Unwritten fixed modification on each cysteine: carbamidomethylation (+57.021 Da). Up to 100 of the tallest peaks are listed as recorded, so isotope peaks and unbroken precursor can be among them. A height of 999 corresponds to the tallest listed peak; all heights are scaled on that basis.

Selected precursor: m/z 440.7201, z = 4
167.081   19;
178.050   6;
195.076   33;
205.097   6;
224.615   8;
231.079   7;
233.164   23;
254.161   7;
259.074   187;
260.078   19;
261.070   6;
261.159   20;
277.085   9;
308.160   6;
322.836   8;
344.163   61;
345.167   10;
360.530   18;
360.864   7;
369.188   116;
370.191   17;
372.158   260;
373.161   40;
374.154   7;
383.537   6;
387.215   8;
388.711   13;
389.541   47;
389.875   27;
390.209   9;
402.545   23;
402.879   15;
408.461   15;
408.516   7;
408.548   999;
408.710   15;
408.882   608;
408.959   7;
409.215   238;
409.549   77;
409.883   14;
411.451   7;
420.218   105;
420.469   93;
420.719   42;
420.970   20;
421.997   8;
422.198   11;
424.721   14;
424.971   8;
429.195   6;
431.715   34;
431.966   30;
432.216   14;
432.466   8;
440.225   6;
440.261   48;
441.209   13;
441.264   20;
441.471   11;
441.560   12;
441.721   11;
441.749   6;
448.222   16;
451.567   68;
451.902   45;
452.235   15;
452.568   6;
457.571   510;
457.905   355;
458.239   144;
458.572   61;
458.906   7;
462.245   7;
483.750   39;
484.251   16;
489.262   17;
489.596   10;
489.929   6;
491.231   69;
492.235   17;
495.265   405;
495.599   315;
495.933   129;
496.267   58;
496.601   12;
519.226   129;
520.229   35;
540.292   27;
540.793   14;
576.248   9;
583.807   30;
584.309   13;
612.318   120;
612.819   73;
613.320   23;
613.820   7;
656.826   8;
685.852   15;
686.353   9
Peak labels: 205.097 int(FG); 224.615 y4++; 233.164 int(LF-CO); 254.161 int(RP); 259.074 b2-H2O+; 260.078 b2-H2O+ isotope; 261.159 int(LF); 277.085 b2+; 322.836 y9+++; 360.530 y10+++; 360.864 y10+++ isotope; 372.158 b3-H2O+; 373.161 b3-H2O+ isotope; 389.541 y11+++; 389.875 y11+++ isotope; 390.209 y11+++ 2nd isotope; 408.461 y15++++; 408.548 y12+++; 408.710 y15++++ isotope; 408.882 y12+++ isotope; 408.959 y15++++ 2nd isotope; 409.215 y12+++ 2nd isotope; 409.549 y12+++ 3rd isotope; 424.721 parent-CH4SO++++; 424.971 parent-CH4SO++++ isotope; 448.222 y4+; 457.571 y13+++; 457.905 y13+++ isotope; 458.239 y13+++ 2nd isotope; 458.572 y13+++ 3rd isotope; 483.750 y9++; 484.251 y9++ isotope; 495.265 y14+++; 495.599 y14+++ isotope; 495.933 y14+++ 2nd isotope; 496.267 y14+++ 3rd isotope; 519.226 b4-H2O+; 520.229 b4-H2O+ isotope; 540.292 y10++; 540.793 y10++ isotope; 576.248 b5-H2O+; 583.807 y11++; 584.309 y11++ isotope; 612.318 y12++; 612.819 y12++ isotope; 613.320 y12++ 2nd isotope; 613.820 y12++ 3rd isotope; 656.826 b12++; 685.852 y13++; 686.353 y13++ isotope
Proposed peptide: EM(+15.99)LFGSLARPGHPM(+15.99)GK
Assignment confidence: 90%
Competing matches: none close
PTMs: oxidation on M2 and oxidation on M14 | Calculated mass: 1758.8545 Da | Matched intensity: 82% | Cleavages seen: 8 of 15 | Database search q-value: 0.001 | From protein: Nardilysin (Nrdc, Q8BHG1) | Taxon: Mus musculus | Precursor neutral mass: 1758.851 Da | Order taken from the database: A8-H12, P13-K16

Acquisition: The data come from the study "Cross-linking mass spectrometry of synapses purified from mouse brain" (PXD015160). Source species: Mus musculus. The sample: material: hippocampal synaptosomes; treatment: DSSO cross-linking. The peptides result from digestion with trypsin. The instrument in this experiment was LTQ Orbitrap; ions were fragmented by CID.